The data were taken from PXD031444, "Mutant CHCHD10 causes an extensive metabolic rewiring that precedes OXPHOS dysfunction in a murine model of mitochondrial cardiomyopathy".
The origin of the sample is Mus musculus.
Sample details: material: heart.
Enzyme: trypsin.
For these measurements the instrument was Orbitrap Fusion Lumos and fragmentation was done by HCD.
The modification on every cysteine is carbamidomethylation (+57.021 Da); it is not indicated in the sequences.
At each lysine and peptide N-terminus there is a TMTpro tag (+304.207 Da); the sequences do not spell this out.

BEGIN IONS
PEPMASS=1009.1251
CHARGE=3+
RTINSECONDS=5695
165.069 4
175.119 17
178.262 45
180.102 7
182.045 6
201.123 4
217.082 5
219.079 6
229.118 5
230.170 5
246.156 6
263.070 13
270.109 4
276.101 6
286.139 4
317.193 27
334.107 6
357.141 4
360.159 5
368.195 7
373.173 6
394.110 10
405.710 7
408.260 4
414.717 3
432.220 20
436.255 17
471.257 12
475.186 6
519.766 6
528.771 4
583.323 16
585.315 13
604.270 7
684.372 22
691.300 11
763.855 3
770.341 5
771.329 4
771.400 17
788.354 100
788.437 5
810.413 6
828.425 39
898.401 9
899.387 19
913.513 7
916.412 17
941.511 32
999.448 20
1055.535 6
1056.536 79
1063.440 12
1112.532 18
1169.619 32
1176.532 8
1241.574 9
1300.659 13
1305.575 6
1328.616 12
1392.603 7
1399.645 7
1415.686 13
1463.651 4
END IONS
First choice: MFTSGIDLMDM[Oxidation]ASELM[Oxidation]QPSGDDAAR, probability 99%
PTMs: oxidation on M11 and oxidation on M16 | Elemental formula: C118[13C]7H202N30[15N]2O46S4 | Monoisotopic mass: 3024.3509 Da | Explained intensity: 84% | Backbone bonds with an ion: 23 of 24 | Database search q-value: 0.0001 | From protein: Delta(3,5)-Delta(2,4)-dienoyl-CoA isomerase, mitochondrial (Ech1, O35459) | Location: 112-136 | Taxon: Mus musculus | Residues whose order the peaks leave open: G20-D21
Explained peaks: {"y1": 175.119, "int. ID-CO": 201.123, "int. SE": 217.082, "int. M[Oxidation]A": 219.079, "int. ID": 229.118, "y2": 246.156, "int. DM[Oxidation]": 263.070, "int. M[Oxidation]Q": 276.101, "int. GID": 286.139, "y3": 317.193, "int. DM[Oxidation]A": 334.107, "int. PSGD": 357.141, "int. DLM": 360.159, "int. SGID": 373.173, "int. MDM[Oxidation]": 394.110, "a1": 408.260, "y4": 432.220, "b1": 436.255, "int. DLMD": 475.186, "b2": 583.323, "y6": 604.270, "b3": 684.372, "y7": 691.300, "y8-H2O": 770.341, "y8-NH3": 771.329, "b4": 771.400, "y8": 788.354, "b5-H2O": 810.413, "b5": 828.425, "y9-H2O": 898.401, "y9-NH3": 899.387, "a6": 913.513, "y9": 916.412, "b6": 941.511, "y10-CH4SO": 999.448, "b7": 1056.536, "y10": 1063.440, "y11-CH4SO": 1112.532, "b8": 1169.619, "y11": 1176.532, "y12-CH4SO": 1241.574, "b9": 1300.659, "y12": 1305.575, "y13-CH4SO": 1328.616, "y13": 1392.603, "y14-CH4SO": 1399.645, "b10": 1415.686, "y14": 1463.651}